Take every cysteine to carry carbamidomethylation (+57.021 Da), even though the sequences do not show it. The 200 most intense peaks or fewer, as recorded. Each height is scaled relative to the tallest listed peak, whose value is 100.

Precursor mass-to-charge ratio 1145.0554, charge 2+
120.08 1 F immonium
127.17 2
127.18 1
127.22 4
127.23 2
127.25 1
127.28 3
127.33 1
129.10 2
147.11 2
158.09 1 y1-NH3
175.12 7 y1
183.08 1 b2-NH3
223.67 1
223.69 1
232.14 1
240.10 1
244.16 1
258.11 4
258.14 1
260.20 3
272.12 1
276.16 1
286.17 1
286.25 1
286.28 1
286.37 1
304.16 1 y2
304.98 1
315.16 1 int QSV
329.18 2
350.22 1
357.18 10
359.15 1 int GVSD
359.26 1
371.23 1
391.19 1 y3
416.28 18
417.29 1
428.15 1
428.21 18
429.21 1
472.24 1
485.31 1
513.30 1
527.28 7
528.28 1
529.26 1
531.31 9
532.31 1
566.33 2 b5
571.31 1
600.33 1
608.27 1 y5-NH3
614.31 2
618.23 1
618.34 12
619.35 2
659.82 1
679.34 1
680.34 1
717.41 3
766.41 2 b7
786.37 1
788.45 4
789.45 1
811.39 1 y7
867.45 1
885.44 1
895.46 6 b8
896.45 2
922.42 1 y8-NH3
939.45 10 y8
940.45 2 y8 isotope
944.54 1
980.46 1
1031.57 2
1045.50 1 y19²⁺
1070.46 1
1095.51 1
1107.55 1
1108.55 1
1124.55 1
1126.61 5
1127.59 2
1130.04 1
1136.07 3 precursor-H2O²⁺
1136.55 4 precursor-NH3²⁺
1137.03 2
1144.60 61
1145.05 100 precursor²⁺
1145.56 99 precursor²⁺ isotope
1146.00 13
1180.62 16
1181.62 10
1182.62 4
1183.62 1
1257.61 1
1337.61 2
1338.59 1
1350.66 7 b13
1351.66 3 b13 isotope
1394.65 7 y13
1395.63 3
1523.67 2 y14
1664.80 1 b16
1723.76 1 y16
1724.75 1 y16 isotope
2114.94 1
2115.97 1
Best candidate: AQPLRAEEPGVSDQSVFSSER [98%]
Chemical formula: C96H153N29O36
Calculated monoisotopic mass: 2288.1033 Da
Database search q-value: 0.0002
Protein: Lamina-associated polypeptide 2, isoforms alpha/zeta (Tmpo, Q61033)
Location: 335-355
Taxon: Mus musculus
Precursor neutral mass: 2288.096 Da
Order not shown by the fragments: A1-Q2, P3-R5, A6-E7, P9-D13, S15-V16, F17-S18

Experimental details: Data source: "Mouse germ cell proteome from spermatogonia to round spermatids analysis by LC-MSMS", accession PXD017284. In terms of species, the sample is from Mus musculus. Experimental condition: material: male germ cells; time: round spermatids; fraction: fraction 1. Digestion: trypsin. Acquisition: HCD on Q Exactive HF.